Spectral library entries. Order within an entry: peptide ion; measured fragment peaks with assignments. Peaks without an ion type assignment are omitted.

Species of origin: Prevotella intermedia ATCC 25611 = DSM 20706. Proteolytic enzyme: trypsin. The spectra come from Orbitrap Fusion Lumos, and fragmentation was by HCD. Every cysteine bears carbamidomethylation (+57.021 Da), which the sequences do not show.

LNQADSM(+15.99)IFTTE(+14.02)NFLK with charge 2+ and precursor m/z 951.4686
129.102|180 "y1-H2O"; 147.113|260 "y1"; 211.108|134 "b2-NH3"; 228.134|721 "b2"; 260.197|235 "y2"; 314.147|116 "internal-NQA"; 315.130|305 "internal-QAD"; 339.166|173 "b3-NH3";
356.193|530 "b3"; 407.266|167 "y3"; 506.226|139 "internal-TE(+14.02)NF"; 521.309|384 "y4"; 542.258|115 "b5"; 664.368|297 "y5"; 765.414|384 "y6"; 866.464|590 "y7";
1013.530|999 "y8"; 1126.615|347 "y9"; 1209.653|113 "y10-CH4SO"; 1210.655|150 "y10-CH4SO 13C"; 1273.651|161 "y10"; 1296.683|276 "y11-CH4SO"; 1297.686|283 "y11-CH4SO 13C"; 1360.686|207 "y11";
1411.716|385 "y12-CH4SO"; 1475.711|271 "y12"; 1482.747|270 "y13-CH4SO"
Match probability: 0.90